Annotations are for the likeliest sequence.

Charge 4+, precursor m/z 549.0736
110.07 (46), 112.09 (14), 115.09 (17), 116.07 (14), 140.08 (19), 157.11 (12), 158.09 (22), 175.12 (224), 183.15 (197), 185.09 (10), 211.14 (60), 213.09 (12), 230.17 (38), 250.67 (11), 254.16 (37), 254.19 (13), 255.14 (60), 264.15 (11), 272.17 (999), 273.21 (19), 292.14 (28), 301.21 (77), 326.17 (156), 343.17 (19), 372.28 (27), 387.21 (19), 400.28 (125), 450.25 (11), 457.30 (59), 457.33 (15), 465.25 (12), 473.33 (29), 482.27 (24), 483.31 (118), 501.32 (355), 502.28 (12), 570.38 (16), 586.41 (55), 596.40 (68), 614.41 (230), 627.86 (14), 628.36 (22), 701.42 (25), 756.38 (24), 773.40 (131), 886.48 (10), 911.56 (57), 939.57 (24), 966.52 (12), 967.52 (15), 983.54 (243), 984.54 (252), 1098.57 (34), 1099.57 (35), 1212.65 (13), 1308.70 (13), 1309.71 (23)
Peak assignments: [(110.07, "H immonium"), (112.09, "R-NH3 immonium"), (157.11, "y1-H2O"), (158.09, "y1-NH3"), (175.12, "y1"), (183.15, "internal IP-CO"), (185.09, "internal DP-CO"), (211.14, "internal IP"), (213.09, "internal DP"), (230.17, "tag ion"), (254.16, "y2-H2O"), (255.14, "y2-NH3"), (272.17, "y2"), (273.21, "a1"), (292.14, "internal PGH"), (301.21, "b1"), (326.17, "internal PLD"), (372.28, "a2"), (400.28, "b2"), (473.33, "a3"), (482.27, "internal PLRD"), (483.31, "b3-H2O"), (501.32, "b3"), (502.28, "internal PLPGH"), (586.41, "a4"), (596.40, "b4-H2O"), (614.41, "b4"), (627.86, "y11(2+)"), (939.57, "b7")]
Proposed peptide: [+229.1629]-AVTIPLDPLPGHPLRDPR
Posterior probability: 90%
Runners-up: -
Mods: a TMT 6/10/11-plex tag on the N-terminus
Theoretical neutral mass: 2192.2633 Da
Intensity explained: 73%
Backbone bonds with an ion: 7 of 17
Measured neutral mass: 2192.265 Da
Order not fixed by the main ion series: P5-D7, P8-D16

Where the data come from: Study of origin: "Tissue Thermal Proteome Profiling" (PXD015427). Organism of origin: Rattus norvegicus. Proteins were subjected to digestion with trypsin. MS2 spectra: HCD, acquired on Q Exactive.